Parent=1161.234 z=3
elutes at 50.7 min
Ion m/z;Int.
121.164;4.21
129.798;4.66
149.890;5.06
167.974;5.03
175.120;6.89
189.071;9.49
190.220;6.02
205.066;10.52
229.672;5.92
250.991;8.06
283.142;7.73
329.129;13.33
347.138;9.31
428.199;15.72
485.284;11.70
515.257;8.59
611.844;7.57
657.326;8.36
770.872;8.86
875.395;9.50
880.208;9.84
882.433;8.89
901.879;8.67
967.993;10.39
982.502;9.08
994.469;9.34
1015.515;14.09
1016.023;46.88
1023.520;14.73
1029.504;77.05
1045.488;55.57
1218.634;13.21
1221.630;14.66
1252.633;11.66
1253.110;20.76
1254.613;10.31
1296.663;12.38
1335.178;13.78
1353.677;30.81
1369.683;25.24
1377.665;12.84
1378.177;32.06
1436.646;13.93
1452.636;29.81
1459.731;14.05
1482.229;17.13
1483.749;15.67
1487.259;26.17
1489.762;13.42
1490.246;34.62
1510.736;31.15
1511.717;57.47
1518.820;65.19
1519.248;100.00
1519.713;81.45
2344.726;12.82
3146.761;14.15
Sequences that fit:
1. GMASVGPQSYGGGM(ox)RPPPNSLAGPGLPAMNMGPGVR (prob. 0.85)
2. other (prob. 0.15)
Calculated monoisotopic mass: 3480.6523 Da
Explained intensity: 29%
Cleavages seen: 11 of 35
From protein: Single-stranded DNA-binding protein 4 (SSBP4, Q9BWG4)
Residues: 205-240
Taxon: Homo sapiens
Stretches of unproven order: G1-M2, A3-S4, V5-G6, P7-Q8, S9-Y10, G11-R15, P16-A22, P24-L26, P27-M31, G32-V35
Ion assignments: y1 = 175.120, y5 = 485.284, y10 = 1029.504, y10²⁺ = 515.257, y13 = 1296.663, y14 = 1353.677, y21²⁺ = 1015.515, y26²⁺ = 1252.633, y28²⁺ = 1377.665, y30²⁺ = 1490.246, b2 = 189.071, b4 = 347.138, b15 = 1452.636, b4-H2O = 329.129, b5-H2O = 428.199, int(GPQ) = 283.142, y28²⁺ 13C = 1378.177

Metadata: Sampled organism(s): Homo sapiens. The protease used was trypsin. Fragmentation type: HCD.